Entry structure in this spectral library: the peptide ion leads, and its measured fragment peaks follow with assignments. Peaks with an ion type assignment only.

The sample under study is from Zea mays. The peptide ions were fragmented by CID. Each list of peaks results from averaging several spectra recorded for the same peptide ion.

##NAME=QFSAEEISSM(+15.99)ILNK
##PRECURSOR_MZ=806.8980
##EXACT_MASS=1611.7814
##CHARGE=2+
248.135[11] "a2" / 261.145[9] "y2" / 345.154[6] "b3-H2O" / 374.232[17] "y3" / 417.166[19] "b4-NH3" /
546.210[33] "b5-NH3" / 675.255[31] "b6-NH3" / 692.269[17] "b6" / 721.375[16] "y6" / 797.880[100] "parent-H2O^2+" /
921.488[28] "y8" / 1050.538[16] "y9" / 1179.566[18] "y10" / 1337.651[15] "y12"
END
Assignment confidence: 0.99